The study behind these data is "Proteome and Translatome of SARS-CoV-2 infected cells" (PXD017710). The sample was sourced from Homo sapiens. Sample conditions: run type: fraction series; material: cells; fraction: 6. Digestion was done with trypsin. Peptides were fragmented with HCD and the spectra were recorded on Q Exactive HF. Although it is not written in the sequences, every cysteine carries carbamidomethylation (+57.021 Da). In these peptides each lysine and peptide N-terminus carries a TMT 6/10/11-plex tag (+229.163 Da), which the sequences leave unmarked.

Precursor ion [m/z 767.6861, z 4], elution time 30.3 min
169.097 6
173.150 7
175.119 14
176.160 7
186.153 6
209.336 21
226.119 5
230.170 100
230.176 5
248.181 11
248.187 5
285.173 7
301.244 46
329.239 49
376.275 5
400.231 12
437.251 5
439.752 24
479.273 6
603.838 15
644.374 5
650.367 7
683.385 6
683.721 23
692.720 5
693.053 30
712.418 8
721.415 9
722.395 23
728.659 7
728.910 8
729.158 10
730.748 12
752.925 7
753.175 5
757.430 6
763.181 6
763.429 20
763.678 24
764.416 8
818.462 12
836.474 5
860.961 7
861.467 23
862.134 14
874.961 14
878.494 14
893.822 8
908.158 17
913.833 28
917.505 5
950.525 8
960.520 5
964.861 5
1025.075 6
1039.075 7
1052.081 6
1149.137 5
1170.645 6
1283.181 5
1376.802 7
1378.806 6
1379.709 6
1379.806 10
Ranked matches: {"VPASQPRPESKPESQIPPQRPQR": "90%"}
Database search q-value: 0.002
Protein's organism: Homo sapiens
What each peak is: PA internal (169.097), y(1) (175.119), QP internal (226.119), tag ion (230.170), a(1) (301.244), b(1) (329.239), y(3) (400.231), y(7)^2 (439.752), QPRP internal (479.273), y(10)^2 (603.838), b(14)^3 (650.367), b(15)^3 (693.053), b(5) (712.418), b(16)^3 (730.748), parent-H2O^4 (763.181), parent-NH3^4 (763.429), parent-NH3^4 iso1 (763.678), y(6)-NH3 (764.416), y(7)-NH3 (861.467), y(7) (878.494), y(22)^3 (913.833), b(15)^2 (1039.075), y(16)^2 (1052.081)